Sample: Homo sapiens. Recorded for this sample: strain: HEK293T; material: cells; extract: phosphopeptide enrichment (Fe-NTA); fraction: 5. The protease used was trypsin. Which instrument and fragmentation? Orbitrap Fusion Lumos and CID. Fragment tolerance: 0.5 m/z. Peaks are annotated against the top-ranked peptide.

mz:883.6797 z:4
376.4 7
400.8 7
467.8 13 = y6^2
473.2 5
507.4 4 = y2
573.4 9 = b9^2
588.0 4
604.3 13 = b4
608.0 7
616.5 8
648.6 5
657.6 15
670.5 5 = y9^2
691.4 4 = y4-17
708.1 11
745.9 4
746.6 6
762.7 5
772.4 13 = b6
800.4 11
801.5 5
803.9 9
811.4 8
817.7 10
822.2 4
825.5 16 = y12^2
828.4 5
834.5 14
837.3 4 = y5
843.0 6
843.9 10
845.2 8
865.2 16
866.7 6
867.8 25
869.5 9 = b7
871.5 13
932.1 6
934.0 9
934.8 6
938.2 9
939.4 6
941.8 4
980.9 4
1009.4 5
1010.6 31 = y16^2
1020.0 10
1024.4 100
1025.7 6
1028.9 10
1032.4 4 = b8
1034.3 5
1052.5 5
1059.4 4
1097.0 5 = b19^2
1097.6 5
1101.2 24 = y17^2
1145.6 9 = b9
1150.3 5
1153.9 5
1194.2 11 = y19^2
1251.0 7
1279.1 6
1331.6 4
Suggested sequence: [TMT6plex]-STSVPAPYISVT[Phospho]PDASPNVFEEPESNMK[TMT6plex] (prob. 45%); or [TMT6plex]-STSVPAPYISVTPDAS[Phospho]PNVFEEPESNMK[TMT6plex] (prob. 25%); or [TMT6plex]-STSVPAPYIS[Phospho]VTPDASPNVFEEPESNMK[TMT6plex] (prob. 25%)
Localization is not certain.
Source protein: E3 ubiquitin-protein ligase MYCBP2 (MYCBP2, O75592); Organism: Homo sapiens; Observed mass: 3530.690 Da